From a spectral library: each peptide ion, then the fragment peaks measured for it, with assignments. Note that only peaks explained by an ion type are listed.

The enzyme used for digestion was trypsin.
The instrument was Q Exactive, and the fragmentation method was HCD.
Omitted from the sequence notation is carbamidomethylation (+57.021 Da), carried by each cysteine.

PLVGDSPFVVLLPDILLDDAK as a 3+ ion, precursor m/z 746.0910
- 120.081,16 "immonium F"
- 129.102,14 "y_1-H2O"
- 211.142,10 "b_2"
- 213.087,27 "int. PD"
- 218.149,15 "y_2"
- 245.128,12 "int. PF"
- 326.171,19 "int. LPD"
- 439.253,10 "int. LLPD"
- 448.199,11 "y_4"
- 482.256,13 "b_5"
- 500.270,18 "y_9 2+"
- 561.285,17 "y_5"
- 569.295,15 "b_6"
- 674.364,19 "y_6"
- 787.441,12 "y_7"
- 813.413,40 "b_8"
- 894.474,10 "b_9-H2O"
- 912.478,65 "b_9"
- 999.534,100 "y_9"
- 1011.550,44 "b_10"
- 1112.609,11 "y_10"
Reliability: confident

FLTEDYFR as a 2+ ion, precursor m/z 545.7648
- 112.087,2 "immonium R-NH3"
- 120.081,100 "immonium F"
- 136.075,9 "immonium Y"
- 158.092,4 "y_1-NH3"
- 175.119,15 "y_1"
- 187.144,3 "int. LT-CO"
- 203.102,5 "int. TE-CO"
- 213.087,2 "int. TE-H2O"
- 215.139,2 "int. LT"
- 231.097,4 "int. TE"
- 233.164,53 "a_2"
- 251.103,2 "int. DY-CO"
- 261.160,11 "b_2"
- 279.099,1 "int. DY"
- 305.158,5 "y_2-NH3"
- 322.186,3 "y_2"
- 346.124,7 "int. TED"
- 406.682,2 "y_6-H2O 2+"
- 463.227,2 "y_7-H2O 2+"
- 468.223,2 "y_3-NH3"
- 485.250,25 "y_3"
- 509.188,2 "int. TEDY"
- 583.247,2 "y_4-NH3"
- 600.277,20 "y_4"
- 711.304,2 "y_5-H2O"
- 729.321,12 "y_5"
- 813.339,2 "y_6-NH3"
- 830.366,60 "y_6"
- 925.435,2 "y_7-H2O"
- 943.452,7 "y_7"
Reliability: confident

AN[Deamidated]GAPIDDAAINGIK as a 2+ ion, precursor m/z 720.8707
- 129.102,77 "y_1-H2O"
- 130.087,33 "y_1-NH3"
- 147.113,100 "y_1"
- 216.098,19 "a_3"
- 242.185,19 "y_2-H2O"
- 244.092,74 "b_3"
- 260.197,90 "y_2"
- 287.134,44 "a_4"
- 315.128,21 "b_4"
- 326.170,20 "int. PID"
- 431.260,21 "y_4"
- 441.198,13 "int. PIDD"
- 544.345,13 "y_5"
- 563.808,43 "y_11 2+"
- 583.273,18 "int. PIDDAA"
- 615.383,16 "y_6"
- 686.413,25 "y_7"
- 801.453,15 "y_8"
- 916.467,62 "y_9"
- 1029.556,27 "y_10"
- 1126.612,60 "y_11"
Reliability: confident

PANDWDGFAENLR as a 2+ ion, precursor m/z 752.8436
- 120.081,21 "immonium F"
- 141.102,56 "a_2"
- 158.093,6 "y_1-NH3"
- 159.091,21 "immonium W"
- 169.097,60 "b_2"
- 175.118,29 "y_1"
- 186.088,10 "int. AN"
- 230.077,8 "int. ND"
- 283.138,29 "b_3"
- 288.203,6 "y_2"
- 301.115,10 "int. AND"
- 381.139,6 "b_4-NH3"
- 398.166,54 "b_4"
- 402.246,19 "y_3"
- 531.288,12 "y_4"
- 602.322,33 "y_5"
- 744.328,8 "prec-NH3 2+"
- 749.389,13 "y_6"
- 806.413,100 "y_7"
- 921.441,75 "y_8"
- 1107.521,47 "y_9"
- 1222.546,18 "y_10"
- 1336.591,31 "y_11"
- 1407.620,19 "y_12"
Reliability: confident